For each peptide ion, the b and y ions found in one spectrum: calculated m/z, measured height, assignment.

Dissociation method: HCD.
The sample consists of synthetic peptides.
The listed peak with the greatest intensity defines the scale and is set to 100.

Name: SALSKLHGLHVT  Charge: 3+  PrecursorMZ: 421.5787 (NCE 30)
110.07 (50.0) "immonium H"; 120.07 (31.0) "y1+"; 159.08 (89.0) "b2+"; 219.13 (30.0) "y2+"; 272.16 (11.0) "b3+"; 332.18 (5.0) "y6++"; 356.19 (20.0) "y3+"; 359.19 (2.0) "b4+"; 369.22 (7.0) "b7++"; 388.72 (6.0) "y7++";
397.73 (2.0) "b8++"; 452.77 (23.0) "y8++"; 469.28 (4.0) "y4+"; 487.29 (14.0) "b5+"; 496.29 (100.0) "y9++"; 522.80 (38.0) "b10++"; 526.30 (31.0) "y5+"; 552.83 (90.0) "y10++"; 572.34 (2.0) "b11++"; 588.35 (17.0) "y11++";
600.37 (2.0) "b6+"; 663.36 (39.0) "y6+"; 776.44 (23.0) "y7+"; 794.45 (2.0) "b8+"; 904.54 (6.0) "y8+"; 907.54 (12.0) "b9+"; 991.57 (6.0) "y9+"

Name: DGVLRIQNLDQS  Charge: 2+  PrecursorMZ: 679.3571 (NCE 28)
106.05 (5.0) "y1+"; 173.06 (7.0) "b2+"; 234.11 (52.0) "y2+"; 272.12 (42.0) "b3+"; 349.14 (28.0) "y3+"; 385.21 (4.0) "b4+"; 391.73 (3.0) "b7++"; 448.75 (26.0) "b8++"; 462.22 (7.0) "y4+"; 505.29 (20.0) "b9++";
541.31 (33.0) "b5+"; 562.81 (26.0) "b10++"; 576.26 (10.0) "y5+"; 626.84 (11.0) "b11++"; 654.39 (29.0) "b6+"; 704.32 (4.0) "y6+"; 782.45 (71.0) "b7+"; 817.41 (3.0) "y7+"; 896.49 (58.0) "b8+"; 973.51 (9.0) "y8+";
1009.58 (80.0) "b9+"; 1086.59 (12.0) "y9+"; 1124.61 (100.0) "b10+"; 1252.66 (1.0) "b11+"

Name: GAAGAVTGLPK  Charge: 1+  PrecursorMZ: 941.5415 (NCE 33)
244.17 (100.0) "y2+"; 257.12 (15.0) "b4+"; 328.16 (51.0) "b5+"; 357.25 (11.0) "y3+"; 414.27 (38.0) "y4+"; 427.23 (24.0) "b6+"; 515.32 (47.0) "y5+"; 528.28 (22.0) "b7+"; 585.30 (49.0) "b8+"; 614.39 (15.0) "y6+";
698.38 (43.0) "b9+"; 742.45 (9.0) "y8+"; 813.48 (9.0) "y9+"

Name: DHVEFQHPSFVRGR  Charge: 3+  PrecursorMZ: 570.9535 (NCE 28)
175.12 (3.6) "y1+"; 253.09 (57.1) "b2+"; 352.16 (17.9) "b3+"; 409.74 (14.3) "y7++"; 478.26 (7.1) "y8++"; 481.20 (7.1) "b4+"; 542.29 (7.1) "y9++"; 615.83 (25.0) "y10++"; 680.35 (78.6) "y11++"; 729.88 (100.0) "y12++";
756.33 (3.6) "b6+"; 818.46 (7.1) "y7+"

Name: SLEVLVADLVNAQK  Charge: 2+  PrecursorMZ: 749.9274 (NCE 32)
147.11 (6.0) "y1+"; 201.12 (72.0) "b2+"; 275.17 (8.0) "y2+"; 330.17 (100.0) "b3+"; 346.21 (14.0) "y3+"; 429.23 (55.0) "b4+"; 460.25 (40.0) "y4+"; 542.32 (26.0) "b5+"; 559.32 (18.0) "y5+"; 641.39 (6.0) "b6+";
672.40 (17.0) "y6+"; 787.43 (29.0) "y7+"; 827.45 (2.0) "b8+"; 858.47 (71.0) "y8+"; 940.53 (5.0) "b9+"; 957.54 (58.0) "y9+"; 1070.62 (40.0) "y10+"; 1169.69 (13.0) "y11+"; 1298.73 (5.0) "y12+"

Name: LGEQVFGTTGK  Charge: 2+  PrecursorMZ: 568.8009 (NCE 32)
147.11 (4.0) "y1+"; 171.11 (29.0) "b2+"; 204.13 (13.0) "y2+"; 300.16 (18.0) "b3+"; 305.18 (20.0) "y3+"; 305.66 (3.0) "y6++"; 355.20 (2.0) "y7++"; 406.23 (10.0) "y4+"; 419.23 (2.0) "y8++"; 428.21 (18.0) "b4+";
463.25 (51.0) "y5+"; 527.28 (6.0) "b5+"; 610.32 (100.0) "y6+"; 674.35 (2.0) "b6+"; 709.39 (53.0) "y7+"; 837.45 (22.0) "y8+"; 966.49 (10.0) "y9+"; 1023.51 (45.0) "y10+"

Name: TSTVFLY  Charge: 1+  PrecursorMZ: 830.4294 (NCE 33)
182.08 (23.3) "y1+"; 189.09 (30.0) "b2+"; 290.13 (70.0) "b3+"; 295.17 (53.3) "y2+"; 389.20 (100.0) "b4+"; 442.23 (16.7) "y3+"; 536.27 (40.0) "b5+"; 649.36 (16.7) "b6+"

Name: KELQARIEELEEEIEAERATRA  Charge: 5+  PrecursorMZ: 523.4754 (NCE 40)
246.16 (3.7) "y2+"; 258.14 (7.4) "b2+"; 287.67 (21.0) "y5++"; 347.20 (9.9) "y3+"; 352.20 (27.2) "y6++"; 363.72 (8.6) "b6++"; 371.23 (6.2) "b3+"; 387.71 (58.0) "y7++"; 418.24 (13.6) "y4+"; 420.26 (3.7) "b7++";
452.24 (100.0) "y8++"; 484.78 (35.8) "b8++"; 508.78 (97.5) "y9++"; 549.30 (85.2) "b9++"; 573.30 (77.8) "y10++"; 605.84 (27.2) "b10++"; 637.82 (79.0) "y11++"; 670.36 (16.0) "b11++"; 702.34 (17.3) "y12++"; 734.89 (4.9) "b12++";
968.55 (6.2) "b8+"; 1097.59 (18.5) "b9+"